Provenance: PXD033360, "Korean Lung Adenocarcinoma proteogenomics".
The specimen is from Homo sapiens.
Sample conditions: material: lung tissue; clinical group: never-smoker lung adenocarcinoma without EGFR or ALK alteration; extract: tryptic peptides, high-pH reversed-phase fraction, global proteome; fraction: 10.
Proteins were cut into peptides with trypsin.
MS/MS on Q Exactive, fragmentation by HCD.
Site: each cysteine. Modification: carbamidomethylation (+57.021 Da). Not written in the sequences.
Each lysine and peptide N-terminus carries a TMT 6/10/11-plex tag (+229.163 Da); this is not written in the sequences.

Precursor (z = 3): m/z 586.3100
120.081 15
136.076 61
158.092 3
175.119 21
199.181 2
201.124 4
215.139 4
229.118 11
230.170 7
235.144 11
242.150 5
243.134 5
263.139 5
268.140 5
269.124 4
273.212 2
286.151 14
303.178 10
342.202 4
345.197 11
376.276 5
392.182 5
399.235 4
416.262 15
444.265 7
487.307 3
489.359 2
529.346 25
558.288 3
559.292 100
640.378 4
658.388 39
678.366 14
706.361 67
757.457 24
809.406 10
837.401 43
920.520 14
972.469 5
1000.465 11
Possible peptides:
1) DVDFMYVELIQR: 0.99
Modified residues: only the fixed ones; Chemical formula: C77[13C]4H126N17[15N]O23S; Calculated mass: 1755.9068 Da; Precursor mass error: +0.8 ppm; Cleavages seen: 11 of 11; From protein: DNA-dependent protein kinase catalytic subunit (PRKDC, P78527)
Fragment ions: [(559.292, "b3"), (706.361, "b4"), (136.076, "imm Y"), (837.401, "b5"), (658.388, "y5"), (529.346, "y4"), (757.457, "y6"), (175.119, "y1"), (416.262, "y3"), (120.081, "imm F"), (920.520, "y7"), (286.151, "y2-NH3"), (678.366, "a4"), (235.144, "int YV-CO"), (345.197, "b1"), (1000.465, "b6"), (229.118, "int VE"), (809.406, "a5"), (303.178, "y2"), (230.170, "cleaved tag"), (444.265, "b2"), (263.139, "int YV"), (392.182, "int YVE"), (972.469, "a6"), (242.150, "int IQ"), (243.134, "int EL"), (342.202, "int VEL"), (399.235, "y3-NH3"), (215.139, "int EL-CO"), (640.378, "y5-H2O"), (201.124, "int VE-CO"), (158.092, "y1-NH3")]